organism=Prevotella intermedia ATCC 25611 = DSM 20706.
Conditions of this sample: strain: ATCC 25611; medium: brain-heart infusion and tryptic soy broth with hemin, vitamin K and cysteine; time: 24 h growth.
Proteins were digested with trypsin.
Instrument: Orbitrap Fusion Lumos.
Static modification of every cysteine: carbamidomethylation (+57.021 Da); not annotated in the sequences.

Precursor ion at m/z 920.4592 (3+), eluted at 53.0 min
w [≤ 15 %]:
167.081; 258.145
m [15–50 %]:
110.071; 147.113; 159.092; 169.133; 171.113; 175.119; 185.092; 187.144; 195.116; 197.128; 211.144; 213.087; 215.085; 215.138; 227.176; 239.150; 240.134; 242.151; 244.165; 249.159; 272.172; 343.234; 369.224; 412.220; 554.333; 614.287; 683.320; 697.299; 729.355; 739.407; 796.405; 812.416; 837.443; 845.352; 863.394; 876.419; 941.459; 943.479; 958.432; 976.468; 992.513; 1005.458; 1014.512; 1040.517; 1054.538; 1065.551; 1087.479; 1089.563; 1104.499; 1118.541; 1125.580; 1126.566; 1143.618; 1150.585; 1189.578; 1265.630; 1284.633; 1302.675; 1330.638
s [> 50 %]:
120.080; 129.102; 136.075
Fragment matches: 120.08 is b2-H2O 2+, 129.10 is y1-H2O, 136.08 is Imm-Y, 147.11 is y1, 239.15 is b2-H2O, 240.13 is b2-NH3, 244.17 is y2, 729.36 is b11 2+, 845.35 is b6, 958.43 is b7, 1014.51 is b16 2+, 1087.48 is b8, 1189.58 is y10, 1284.63 is y11-H2O, 1302.68 is y11
Putative IDs:
1) KQM(+15.99)YDYIEKELLTIENDLMEPK - 0.90
Theoretical neutral mass: 2758.3445 Da
Precursor mass error: +4.1 ppm
Share of listed intensity explained: 33%
Bonds covered: 8 of 21
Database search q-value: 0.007
Protein match: RagB/SusD family nutrient uptake outer membrane protein (CTI16_01180, A0AAJ3RJ74)
Protein positions: 184-205
Neutral mass: 2758.356 Da
Residues the ladder does not order: K1-Y6, K9-L11, T13-N16, D17-E20